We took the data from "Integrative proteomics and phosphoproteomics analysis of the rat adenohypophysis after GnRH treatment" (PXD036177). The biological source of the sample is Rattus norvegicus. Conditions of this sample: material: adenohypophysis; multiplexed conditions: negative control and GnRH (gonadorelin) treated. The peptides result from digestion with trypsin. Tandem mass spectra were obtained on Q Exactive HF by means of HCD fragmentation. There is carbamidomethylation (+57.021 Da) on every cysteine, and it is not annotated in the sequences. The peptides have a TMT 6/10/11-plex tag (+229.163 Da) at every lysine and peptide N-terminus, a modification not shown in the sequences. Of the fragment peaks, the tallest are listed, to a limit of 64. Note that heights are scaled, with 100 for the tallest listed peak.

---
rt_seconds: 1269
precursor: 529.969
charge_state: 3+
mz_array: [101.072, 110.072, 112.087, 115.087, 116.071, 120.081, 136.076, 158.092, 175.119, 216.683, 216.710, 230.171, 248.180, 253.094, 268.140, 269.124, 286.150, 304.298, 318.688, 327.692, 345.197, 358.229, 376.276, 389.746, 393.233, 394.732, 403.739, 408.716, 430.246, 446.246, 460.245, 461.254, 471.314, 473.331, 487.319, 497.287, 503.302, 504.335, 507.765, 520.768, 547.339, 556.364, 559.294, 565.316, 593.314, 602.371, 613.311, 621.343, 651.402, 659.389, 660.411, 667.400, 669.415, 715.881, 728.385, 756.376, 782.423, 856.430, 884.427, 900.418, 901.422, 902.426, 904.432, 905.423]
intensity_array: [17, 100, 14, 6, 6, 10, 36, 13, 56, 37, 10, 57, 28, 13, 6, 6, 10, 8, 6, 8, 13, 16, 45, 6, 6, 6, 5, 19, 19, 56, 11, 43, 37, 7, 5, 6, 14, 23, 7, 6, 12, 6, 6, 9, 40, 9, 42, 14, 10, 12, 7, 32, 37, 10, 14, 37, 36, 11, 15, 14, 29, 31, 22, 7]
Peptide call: QIPTHDYQK, probability 0.99
Chemical formula: C66[13C]8H116N16[15N]2O20 | Calculated monoisotopic mass: 1586.8822 Da | Share of listed intensity explained: 41% | Organism: Rattus norvegicus | Residues the ladder does not order: P3-T4
Identified fragments:
ion	m/z
Imm-Q	101.072
Imm-H	110.072
Imm-Y	136.076
whole tag	230.171
b1	358.229
y1	376.276
b5-18^2+	394.732
b5^2+	403.739
y5^2+	460.245
b6^2+	461.254
b2	471.314
y2	504.335
y7^2+	559.294
b4-18	651.402
y3	667.400
b4	669.415
y4	782.423